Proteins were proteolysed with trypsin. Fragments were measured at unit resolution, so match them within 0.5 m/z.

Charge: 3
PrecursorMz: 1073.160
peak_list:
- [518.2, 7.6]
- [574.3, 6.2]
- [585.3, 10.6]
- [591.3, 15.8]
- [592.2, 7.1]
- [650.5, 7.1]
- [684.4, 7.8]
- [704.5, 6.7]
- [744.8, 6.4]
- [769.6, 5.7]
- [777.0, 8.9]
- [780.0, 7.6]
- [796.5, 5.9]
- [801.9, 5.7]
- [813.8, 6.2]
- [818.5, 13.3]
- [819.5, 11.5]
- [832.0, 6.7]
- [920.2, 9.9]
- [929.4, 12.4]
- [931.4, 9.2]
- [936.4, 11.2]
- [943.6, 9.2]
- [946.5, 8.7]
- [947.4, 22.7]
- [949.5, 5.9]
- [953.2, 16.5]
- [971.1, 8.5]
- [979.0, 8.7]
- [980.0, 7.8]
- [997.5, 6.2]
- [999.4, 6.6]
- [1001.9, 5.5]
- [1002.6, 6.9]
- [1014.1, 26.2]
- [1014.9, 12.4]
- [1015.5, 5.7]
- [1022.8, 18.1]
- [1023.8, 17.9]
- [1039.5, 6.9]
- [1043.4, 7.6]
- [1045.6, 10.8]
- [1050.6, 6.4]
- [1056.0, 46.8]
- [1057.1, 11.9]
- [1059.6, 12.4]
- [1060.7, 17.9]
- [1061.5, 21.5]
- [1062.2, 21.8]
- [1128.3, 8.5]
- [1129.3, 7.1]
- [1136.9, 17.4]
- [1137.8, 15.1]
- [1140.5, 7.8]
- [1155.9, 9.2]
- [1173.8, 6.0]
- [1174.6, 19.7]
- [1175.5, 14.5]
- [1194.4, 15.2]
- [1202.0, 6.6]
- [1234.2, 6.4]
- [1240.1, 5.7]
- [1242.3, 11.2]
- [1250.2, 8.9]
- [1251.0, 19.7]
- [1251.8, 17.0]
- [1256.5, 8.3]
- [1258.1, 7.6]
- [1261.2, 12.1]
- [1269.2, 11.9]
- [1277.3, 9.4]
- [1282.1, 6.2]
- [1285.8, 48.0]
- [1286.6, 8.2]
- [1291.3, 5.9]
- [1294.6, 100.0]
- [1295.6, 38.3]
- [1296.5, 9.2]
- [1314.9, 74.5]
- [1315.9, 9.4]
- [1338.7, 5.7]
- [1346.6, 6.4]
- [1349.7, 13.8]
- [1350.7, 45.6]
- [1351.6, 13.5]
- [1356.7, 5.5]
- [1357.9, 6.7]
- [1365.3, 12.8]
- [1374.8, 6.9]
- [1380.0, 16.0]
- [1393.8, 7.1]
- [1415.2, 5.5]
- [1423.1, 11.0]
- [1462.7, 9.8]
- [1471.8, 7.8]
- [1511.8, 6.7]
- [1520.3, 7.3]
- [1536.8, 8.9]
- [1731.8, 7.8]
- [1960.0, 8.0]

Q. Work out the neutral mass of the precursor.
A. Neutral mass = 3 × (m/z − 1.00728) = 3216.458 Da.

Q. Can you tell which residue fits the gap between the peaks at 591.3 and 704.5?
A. The separation is 113.2, consistent with leucine or isoleucine (L/I) at residue mass 113.1.

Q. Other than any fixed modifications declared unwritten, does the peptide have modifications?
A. Yes, this peptide has cyclisation to pyroglutamate on the N-terminus.

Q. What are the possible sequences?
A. [Gln->pyro-Glu]-QSFDGISNDNLSSHASSNGGSLLQNITDNNK
Probability: 0.99

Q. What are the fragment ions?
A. 518.2 (b5+), 574.3 (y5-NH3+), 591.3 (y5+), 592.2 (y5+ 13C), 704.5 (y6+), 818.5 (y7+), 920.2 (y27+++), 929.4 (b9-H2O+ or y8-NH3+), 946.5 (y8+), 947.4 (b9+), 971.1 (b20-H2O++), 979.0 (y19++), 1022.8 (y20++), 1043.4 (b10-H2O+), 1059.6 (y9+), 1061.5 (b10+), 1136.9 (b23++), 1174.6 (b11+), 1175.5 (b11+ 13C), 1251.0 (y24++), 1350.7 (y26++), 1356.7 (y13-NH3+)

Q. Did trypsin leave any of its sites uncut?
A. It has none.

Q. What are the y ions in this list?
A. y5, y6, y7, y8, y9, y19, y20, y24, y26 and y27.